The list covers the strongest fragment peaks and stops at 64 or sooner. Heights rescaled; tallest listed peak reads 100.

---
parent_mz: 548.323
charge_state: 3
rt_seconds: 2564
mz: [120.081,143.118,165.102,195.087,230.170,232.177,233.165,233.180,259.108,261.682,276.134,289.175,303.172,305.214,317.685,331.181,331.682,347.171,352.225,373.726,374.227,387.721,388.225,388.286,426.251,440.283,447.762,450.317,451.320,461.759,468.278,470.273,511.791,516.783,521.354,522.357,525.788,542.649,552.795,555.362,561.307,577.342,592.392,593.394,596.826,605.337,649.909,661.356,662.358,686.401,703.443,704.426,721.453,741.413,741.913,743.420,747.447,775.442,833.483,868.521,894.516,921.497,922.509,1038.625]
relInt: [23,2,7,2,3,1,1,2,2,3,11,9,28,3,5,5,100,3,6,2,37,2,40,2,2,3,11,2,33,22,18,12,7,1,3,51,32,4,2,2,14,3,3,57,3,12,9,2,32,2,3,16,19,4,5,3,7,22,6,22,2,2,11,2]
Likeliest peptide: [+304.2071]-YHGIFQAAK[+304.2071], 99%
Monoisotopic mass: 1641.9488 Da | Share of listed intensity explained: 79% | Cleavages seen: 8 of 8 | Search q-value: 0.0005
Ions assigned: y1 = 451.320, y2 = 522.357, y2 2+ = 261.682, y3 = 593.394, y4 = 721.453, y5 = 868.521, y7 = 1038.625, b1 = 468.278, b2 = 605.337, b2 2+ = 303.172, b3 = 662.358, b3 2+ = 331.682, b4 = 775.442, b4 2+ = 388.225, b5 = 922.509, b5 2+ = 461.759, b6 2+ = 525.788, b7 2+ = 561.307, b8 2+ = 596.826, y4-H2O = 703.443, y4-NH3 = 704.426, y5-NH3 2+ = 426.251, b6-H2O 2+ = 516.783, b7-NH3 2+ = 552.795, a1 = 440.283, a2 = 577.342, a4 = 747.447, a5 = 894.516, prec-NH3 3+ = 542.649, internal HG = 195.087, internal FQ = 276.134, internal FQA = 347.171, F immonium = 120.081, cleaved tag = 305.214

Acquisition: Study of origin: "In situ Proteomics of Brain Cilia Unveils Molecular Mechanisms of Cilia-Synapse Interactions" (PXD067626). The material is from Mus musculus. Conditions of this sample: extract: streptavidin-enriched biotinylated proteins; fraction: fraction 10. Protease used: trypsin. Spectra were acquired by HCD fragmentation.